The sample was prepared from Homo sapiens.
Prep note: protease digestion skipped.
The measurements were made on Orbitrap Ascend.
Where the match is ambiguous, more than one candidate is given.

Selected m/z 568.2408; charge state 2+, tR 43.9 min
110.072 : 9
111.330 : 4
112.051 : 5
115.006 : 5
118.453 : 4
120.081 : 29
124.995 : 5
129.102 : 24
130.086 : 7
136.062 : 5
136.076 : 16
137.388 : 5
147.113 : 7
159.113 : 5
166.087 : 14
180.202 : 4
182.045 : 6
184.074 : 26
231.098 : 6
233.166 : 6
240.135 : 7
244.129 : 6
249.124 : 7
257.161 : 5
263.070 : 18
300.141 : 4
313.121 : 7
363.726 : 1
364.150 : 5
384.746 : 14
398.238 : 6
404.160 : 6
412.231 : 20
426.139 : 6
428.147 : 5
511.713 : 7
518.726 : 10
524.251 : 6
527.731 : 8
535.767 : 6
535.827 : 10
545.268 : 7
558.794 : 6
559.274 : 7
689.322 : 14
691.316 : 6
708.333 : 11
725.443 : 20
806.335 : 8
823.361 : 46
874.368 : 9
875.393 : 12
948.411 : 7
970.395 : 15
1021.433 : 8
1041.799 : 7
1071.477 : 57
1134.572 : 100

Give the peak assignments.
823.361 = b7 | 120.081 = imm(F) | 136.076 = imm(Y) | 970.395 = b8 | 166.087 = y1 | 708.333 = b6 | 806.335 = b7-NH3 | 545.268 = b5 | 249.124 = y2-CH4SO | 240.135 = b2-NH3 | 313.121 = y2 | 428.147 = y3 | 257.161 = b2 | 364.150 = y3-CH4SO

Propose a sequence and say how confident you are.
KQSNSYDM[Oxidation]F (0.99)

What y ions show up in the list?
y1, y2 and y3.

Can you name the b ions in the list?
b2, b5, b6, b7 and b8.

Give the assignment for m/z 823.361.
m/z 823.361 is b7: the first 7 residues (KQSNSYD), charge 1+.

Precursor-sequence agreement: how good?
m/z calculated: 568.2399. Resulting error: +1.6 ppm.